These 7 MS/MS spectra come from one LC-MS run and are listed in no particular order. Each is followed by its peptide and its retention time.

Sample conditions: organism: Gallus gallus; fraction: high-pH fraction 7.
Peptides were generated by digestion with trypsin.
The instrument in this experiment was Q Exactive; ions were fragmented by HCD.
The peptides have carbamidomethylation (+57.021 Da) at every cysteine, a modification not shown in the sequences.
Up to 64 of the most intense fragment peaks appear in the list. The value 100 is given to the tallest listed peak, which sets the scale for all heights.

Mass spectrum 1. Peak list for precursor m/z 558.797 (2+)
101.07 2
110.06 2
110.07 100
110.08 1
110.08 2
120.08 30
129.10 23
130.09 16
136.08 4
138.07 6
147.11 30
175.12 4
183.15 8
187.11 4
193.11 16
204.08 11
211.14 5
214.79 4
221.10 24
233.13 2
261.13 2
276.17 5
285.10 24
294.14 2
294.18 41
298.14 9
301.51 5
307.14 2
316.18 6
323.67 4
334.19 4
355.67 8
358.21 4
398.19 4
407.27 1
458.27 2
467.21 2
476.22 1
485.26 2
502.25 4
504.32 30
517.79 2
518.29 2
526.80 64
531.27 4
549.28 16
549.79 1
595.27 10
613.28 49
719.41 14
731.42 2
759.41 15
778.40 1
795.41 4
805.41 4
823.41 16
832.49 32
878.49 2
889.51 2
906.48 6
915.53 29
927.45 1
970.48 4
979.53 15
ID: HM(+15.99)LSQPLFK (secure, 99%)
Annotation: imm Q (101.07); imm H (110.07); imm F (120.08); y1-H2O (129.10); y1-NH3 (130.09); y1 (147.11); int(PL-CO) (183.15); int(PL) (211.14); b2-CH4SO (221.10); int(M(+15.99)L-CO) (233.13); int(M(+15.99)L) (261.13); y2-H2O (276.17); b2 (285.10); y2 (294.18); b5-H2O(2+) (298.14); b5(2+) (307.14); b3-CH4SO (334.19); b6(2+) (355.67); int(PLF) (358.21); b3 (398.19); y3 (407.27); b4-H2O (467.21); y4 (504.32); parent-CH4SO(2+) (526.80); b5-CH4SO (549.28); parent-H2O(2+) (549.79); b5-H2O (595.27); b5 (613.28); y6 (719.41); b7-CH4SO (759.41); b7 (823.41); y7 (832.49); y8-CH4SO (915.53); b8 (970.48); y8 (979.53)
Recorded at 71.9 min

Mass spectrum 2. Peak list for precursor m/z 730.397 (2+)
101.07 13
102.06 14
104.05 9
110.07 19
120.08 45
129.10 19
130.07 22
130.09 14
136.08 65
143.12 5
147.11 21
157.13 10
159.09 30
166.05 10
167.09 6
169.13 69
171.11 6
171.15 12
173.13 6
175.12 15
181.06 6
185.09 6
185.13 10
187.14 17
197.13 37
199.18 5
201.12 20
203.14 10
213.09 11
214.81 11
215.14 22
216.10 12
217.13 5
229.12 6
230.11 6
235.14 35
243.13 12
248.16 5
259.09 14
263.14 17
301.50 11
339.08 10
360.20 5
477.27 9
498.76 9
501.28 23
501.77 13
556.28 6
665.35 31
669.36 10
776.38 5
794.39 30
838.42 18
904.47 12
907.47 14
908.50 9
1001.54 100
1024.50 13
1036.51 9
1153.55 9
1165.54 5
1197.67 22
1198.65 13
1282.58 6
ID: VYPVPDMLVIADK (secure, 99%)
Annotation: imm M (104.05); y1-H2O (129.10); y1-NH3 (130.09); imm Y (136.08); y1 (147.11); a2 (235.14); b2 (263.14); b3 (360.20); y9(2+) (501.28); int(PDMLV) (556.28); int(PDMLVI) (669.36); y8 (904.47); y9 (1001.54); y11 (1197.67); b11 (1198.65)
Recorded at 165.3 min

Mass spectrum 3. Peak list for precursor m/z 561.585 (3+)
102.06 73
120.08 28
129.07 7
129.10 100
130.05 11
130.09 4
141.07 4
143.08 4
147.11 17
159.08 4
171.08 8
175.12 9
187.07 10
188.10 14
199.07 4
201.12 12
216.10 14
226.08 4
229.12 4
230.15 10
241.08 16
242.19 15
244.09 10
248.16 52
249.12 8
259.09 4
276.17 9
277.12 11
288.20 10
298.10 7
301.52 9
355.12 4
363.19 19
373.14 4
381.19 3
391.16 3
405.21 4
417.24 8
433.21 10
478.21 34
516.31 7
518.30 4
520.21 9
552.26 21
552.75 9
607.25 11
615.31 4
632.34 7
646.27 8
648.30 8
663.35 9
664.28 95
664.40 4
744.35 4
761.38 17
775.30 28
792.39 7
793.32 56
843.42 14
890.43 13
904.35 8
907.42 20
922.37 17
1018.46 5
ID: IKFENEEEGEDDTK (secure, 99%)
Annotation: imm E (102.06); imm F (120.08); y1-H2O (129.10); y1-NH3 (130.09); y1 (147.11); int(EG-CO) (159.08); int(EG) (187.07); int(EN-CO) (216.10); int(EN-H2O) (226.08); y2-H2O (230.15); int(EE-H2O) (241.08); b2 (242.19); int(EN) (244.09); y2 (248.16); int(FE-CO) (249.12); int(EE) (259.09); int(FE) (277.12); int(ENE-H2O) (355.12); y3 (363.19); int(ENE) (373.14); b6(2+) (381.19); int(KFE) (405.21); y4 (478.21); b4 (518.30); int(FENE) (520.21); y5 (607.25); b5-NH3 (615.31); b5 (632.34); y6-H2O (646.27); y6 (664.28); b6-NH3 (744.35); b6 (761.38); y7-H2O (775.30); y7 (793.32); b7 (890.43); y8-H2O (904.35); y8 (922.37)
Recorded at 50.2 min

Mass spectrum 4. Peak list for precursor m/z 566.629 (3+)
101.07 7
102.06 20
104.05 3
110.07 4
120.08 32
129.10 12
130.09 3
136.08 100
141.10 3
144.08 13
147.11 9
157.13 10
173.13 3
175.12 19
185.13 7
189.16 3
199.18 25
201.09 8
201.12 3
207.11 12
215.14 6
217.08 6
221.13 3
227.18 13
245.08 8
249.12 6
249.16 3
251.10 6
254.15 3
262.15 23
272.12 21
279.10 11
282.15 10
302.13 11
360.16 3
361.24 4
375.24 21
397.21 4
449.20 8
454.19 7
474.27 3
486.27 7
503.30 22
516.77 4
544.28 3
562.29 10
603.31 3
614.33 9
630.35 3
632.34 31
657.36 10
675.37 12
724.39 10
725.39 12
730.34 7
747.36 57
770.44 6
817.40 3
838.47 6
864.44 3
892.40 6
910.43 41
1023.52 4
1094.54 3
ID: LLFTEALYDEQLSR (secure, 99%)
Annotation: imm Q (101.07); imm E (102.06); imm F (120.08); imm Y (136.08); int(AL-CO) (157.13); int(LS-CO) (173.13); y1 (175.12); int(AL) (185.13); a2 (199.18); int(EA) (201.09); int(LS) (201.12); int(DE-CO) (217.08); int(FT-CO) (221.13); b2 (227.18); int(DE) (245.08); int(FT) (249.12); int(YD-CO) (251.10); y2 (262.15); int(YD) (279.10); int(TEA) (302.13); y3 (375.24); int(FTEA) (449.20); y4-NH3 (486.27); y4 (503.30); y5-H2O (614.33); y5 (632.34); b6-H2O (657.36); b6 (675.37); y6-NH3 (730.34); y6 (747.36); y7 (910.43); y8 (1023.52); y9 (1094.54)
Recorded at 163.8 min

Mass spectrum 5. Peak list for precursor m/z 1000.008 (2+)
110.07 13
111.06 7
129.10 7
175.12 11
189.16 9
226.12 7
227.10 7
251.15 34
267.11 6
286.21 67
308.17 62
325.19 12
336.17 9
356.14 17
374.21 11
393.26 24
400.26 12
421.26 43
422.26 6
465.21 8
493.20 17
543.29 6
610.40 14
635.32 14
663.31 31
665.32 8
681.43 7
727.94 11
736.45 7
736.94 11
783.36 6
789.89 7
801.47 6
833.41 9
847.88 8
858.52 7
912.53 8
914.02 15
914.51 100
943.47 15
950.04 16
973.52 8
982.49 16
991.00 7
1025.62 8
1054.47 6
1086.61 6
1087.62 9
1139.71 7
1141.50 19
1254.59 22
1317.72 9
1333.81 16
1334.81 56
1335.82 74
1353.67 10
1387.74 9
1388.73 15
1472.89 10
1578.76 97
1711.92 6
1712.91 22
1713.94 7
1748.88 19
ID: LHGLPQVISAAEMYDQAR (secure, 99%)
Annotation: imm H (110.07); y1 (175.12); b2 (251.15); b3 (308.17); int(PQV) (325.19); y3 (374.21); a4 (393.26); b4 (421.26); y6 (783.36); y14(2+) (789.89); b8 (858.52); y17(2+) (943.47); parent-H2O(2+) (991.00); y9 (1054.47); b11 (1087.62); y10 (1141.50); y11 (1254.59); y12 (1353.67); y14 (1578.76); y16 (1748.88)
Recorded at 145.5 min

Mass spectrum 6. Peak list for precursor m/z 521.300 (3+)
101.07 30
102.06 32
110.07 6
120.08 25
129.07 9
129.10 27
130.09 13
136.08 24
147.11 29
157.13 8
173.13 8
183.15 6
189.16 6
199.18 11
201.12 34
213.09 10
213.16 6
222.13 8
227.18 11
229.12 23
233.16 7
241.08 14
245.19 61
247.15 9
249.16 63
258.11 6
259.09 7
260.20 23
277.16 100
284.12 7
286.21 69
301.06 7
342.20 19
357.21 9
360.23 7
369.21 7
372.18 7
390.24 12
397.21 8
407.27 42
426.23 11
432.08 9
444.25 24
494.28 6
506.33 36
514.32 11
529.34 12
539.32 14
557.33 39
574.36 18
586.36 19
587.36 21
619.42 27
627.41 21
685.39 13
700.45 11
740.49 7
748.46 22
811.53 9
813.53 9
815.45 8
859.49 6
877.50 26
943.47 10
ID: KVESLQEEIVFLK (secure, 99%)
Annotation: imm Q (101.07); imm E (102.06); imm F (120.08); y1-H2O (129.10); y1-NH3 (130.09); y1 (147.11); y2 (260.20); int(EIV) (342.20); b3 (357.21); int(IVF) (360.23); int(EEI) (372.18); y3-NH3 (390.24); y3 (407.27); b4-H2O (426.23); b4 (444.25); y8-H2O(2+) (494.28); y4 (506.33); a5 (529.34); b5-H2O (539.32); b5 (557.33); y5 (619.42); b6 (685.39); y6 (748.46); y7-H2O (859.49); y7 (877.50); b8 (943.47)
Recorded at 139.4 min

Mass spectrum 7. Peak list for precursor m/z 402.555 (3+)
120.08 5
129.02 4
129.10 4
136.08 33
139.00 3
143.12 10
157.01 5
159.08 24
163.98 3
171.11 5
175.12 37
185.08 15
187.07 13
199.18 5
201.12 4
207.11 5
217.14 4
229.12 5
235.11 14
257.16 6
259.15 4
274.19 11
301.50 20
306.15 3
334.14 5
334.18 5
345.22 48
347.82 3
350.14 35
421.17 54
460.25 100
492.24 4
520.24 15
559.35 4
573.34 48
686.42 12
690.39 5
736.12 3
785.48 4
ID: DAYAVLLDAVR (secure, 99%)
Annotation: imm Y (136.08); int(AV-CO) (143.12); a2 (159.08); int(AV) (171.11); y1 (175.12); b2 (187.07); int(LD-CO) (201.12); int(AY-CO) (207.11); int(LD) (229.12); int(AY) (235.11); y2-NH3 (257.16); y2 (274.19); int(AYA) (306.15); y3 (345.22); b3 (350.14); b4 (421.17); y4 (460.25); b5 (520.24); y5 (573.34); y6 (686.42); y7 (785.48)
Recorded at 161.5 min